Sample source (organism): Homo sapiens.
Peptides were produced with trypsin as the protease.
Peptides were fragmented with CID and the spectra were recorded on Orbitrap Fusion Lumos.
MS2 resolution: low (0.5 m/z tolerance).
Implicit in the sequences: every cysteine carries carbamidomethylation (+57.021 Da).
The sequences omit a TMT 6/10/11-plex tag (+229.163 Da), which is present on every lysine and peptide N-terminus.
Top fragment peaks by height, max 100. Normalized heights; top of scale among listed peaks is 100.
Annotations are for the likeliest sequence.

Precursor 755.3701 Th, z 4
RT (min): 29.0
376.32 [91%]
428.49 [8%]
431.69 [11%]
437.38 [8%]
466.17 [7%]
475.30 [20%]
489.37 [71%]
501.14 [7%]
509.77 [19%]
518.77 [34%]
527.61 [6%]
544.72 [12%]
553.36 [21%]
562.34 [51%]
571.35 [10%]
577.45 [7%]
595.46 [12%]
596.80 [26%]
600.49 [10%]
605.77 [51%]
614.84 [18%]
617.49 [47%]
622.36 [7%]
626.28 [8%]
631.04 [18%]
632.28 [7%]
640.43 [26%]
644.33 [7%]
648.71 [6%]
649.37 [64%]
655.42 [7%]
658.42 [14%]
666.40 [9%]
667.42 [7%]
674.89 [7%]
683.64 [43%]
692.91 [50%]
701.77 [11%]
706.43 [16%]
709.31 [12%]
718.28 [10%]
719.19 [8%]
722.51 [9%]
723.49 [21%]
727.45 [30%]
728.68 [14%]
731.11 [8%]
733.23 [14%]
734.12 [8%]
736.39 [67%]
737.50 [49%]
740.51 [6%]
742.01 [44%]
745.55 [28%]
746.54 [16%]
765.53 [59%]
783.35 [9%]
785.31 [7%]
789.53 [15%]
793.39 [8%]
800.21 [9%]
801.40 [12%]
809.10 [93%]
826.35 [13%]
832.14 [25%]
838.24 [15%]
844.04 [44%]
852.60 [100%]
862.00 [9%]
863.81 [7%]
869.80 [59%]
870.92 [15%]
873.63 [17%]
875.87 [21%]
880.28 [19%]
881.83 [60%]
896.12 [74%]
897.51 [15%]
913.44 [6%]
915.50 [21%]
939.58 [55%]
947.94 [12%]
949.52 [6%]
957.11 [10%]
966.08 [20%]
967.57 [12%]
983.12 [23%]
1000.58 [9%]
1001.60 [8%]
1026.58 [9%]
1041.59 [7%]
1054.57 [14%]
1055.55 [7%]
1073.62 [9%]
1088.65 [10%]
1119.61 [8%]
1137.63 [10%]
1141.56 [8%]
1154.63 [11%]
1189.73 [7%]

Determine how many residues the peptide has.
A total of 25 residues.

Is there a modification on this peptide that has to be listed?
Yes. To be listed: oxidation on M1.

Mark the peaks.
852.60  y14(2+)
809.10  y13(2+)
376.32  y1
896.12  y15(2+)
489.37  y2
736.39  b13-H2O(2+)
765.53  y12(2+)
939.58  y16(2+)
692.91  b12-H2O(2+)
617.49  y3
727.45  y4-H2O
745.55  y4 or b13(2+)
983.12  y17(2+)
915.50  b17(2+)
966.08  b18(2+)
880.28  b6 or b16(2+)
631.04  y9(2+)
873.63  y5
706.43  b4
1054.57  b8
967.57  b7
701.77  b12(2+)
1088.65  y7
1137.63  b21(2+)
1026.58  y18(2+) or a8
1073.62  b20(2+)
793.39  b5
1141.56  b9
1055.55  b8+i
1189.73  y8
577.45  b3
949.52  b7-H2O

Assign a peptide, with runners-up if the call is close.
M[Oxidation]AEESSSSSSSSSPTAATSQQQQLK - confident

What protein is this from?
Cullin-4B (CUL4B, Q13620), residues 134 to 158.

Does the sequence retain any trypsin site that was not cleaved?
Missed sites: 0.

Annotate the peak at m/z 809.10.
Peak m/z 809.10 -> y13(2+): the last 13 residues (SPTAATSQQQQLK), charge 2+.

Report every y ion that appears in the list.
y1, y2, y3, y5, y7, y8, y9, y12, y13, y14, y15, y16 and y17.